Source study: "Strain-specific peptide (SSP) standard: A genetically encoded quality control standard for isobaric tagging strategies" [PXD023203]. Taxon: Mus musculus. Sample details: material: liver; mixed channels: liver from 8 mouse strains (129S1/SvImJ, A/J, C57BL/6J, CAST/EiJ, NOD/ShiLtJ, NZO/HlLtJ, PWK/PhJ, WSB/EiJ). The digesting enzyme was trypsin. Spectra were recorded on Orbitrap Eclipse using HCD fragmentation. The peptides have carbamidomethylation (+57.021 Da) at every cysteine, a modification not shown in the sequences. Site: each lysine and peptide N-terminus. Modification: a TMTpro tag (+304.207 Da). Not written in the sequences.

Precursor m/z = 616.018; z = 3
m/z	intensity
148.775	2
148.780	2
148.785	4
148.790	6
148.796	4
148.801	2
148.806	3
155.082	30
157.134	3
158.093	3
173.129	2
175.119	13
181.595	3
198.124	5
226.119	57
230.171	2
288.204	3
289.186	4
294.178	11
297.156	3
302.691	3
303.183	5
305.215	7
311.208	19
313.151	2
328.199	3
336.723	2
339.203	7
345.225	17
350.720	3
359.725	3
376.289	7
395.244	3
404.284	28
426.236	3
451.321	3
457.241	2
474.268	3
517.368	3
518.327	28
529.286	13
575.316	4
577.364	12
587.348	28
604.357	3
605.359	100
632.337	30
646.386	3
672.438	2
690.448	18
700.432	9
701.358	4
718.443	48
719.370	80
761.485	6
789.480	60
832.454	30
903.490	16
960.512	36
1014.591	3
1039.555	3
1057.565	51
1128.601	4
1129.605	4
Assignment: VNSLAPGAISGTEGLR
Posterior probability: 99%
Other contenders: none
Elemental formula: C73[13C]7H137N21[15N]2O26 | Calculated monoisotopic mass: 1845.0281 Da | Explained intensity: 88% | Backbone bonds with an ion: 15 of 15 | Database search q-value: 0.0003 | From protein: Peroxisomal 2,4-dienoyl-CoA reductase [(3E)-enoyl-CoA-producing] (Decr2, Q9WV68) | Residues: 203-218 | Stretches of unproven order: none
Fragment annotation:
mz,ion
605.359,b(3)
719.370,y(7)
789.480,b(5)
226.119,internal APG
1057.565,y(11)
718.443,b(4)
960.512,y(10)
155.082,internal PG
832.454,y(8)
632.337,y(6)
404.284,b(1)
518.327,b(2)
587.348,b(3)-18
690.448,a(4)
345.225,y(3)
903.490,y(9)
529.286,y(11)^2
175.119,y(1)
577.364,a(3)
700.432,b(4)-18
305.215,whole tag
376.289,a(1)
339.203,internal LAPG
761.485,a(5)
575.316,y(5)
1129.605,y(12) isotope
1128.601,y(12)
701.358,y(7)-18
1039.555,y(11)-18
328.199,y(3)-17
426.236,internal PGAIS
474.268,y(4)
158.093,y(1)-17
1014.591,b(8)
288.204,y(2)
297.156,internal APGA
457.241,y(4)-17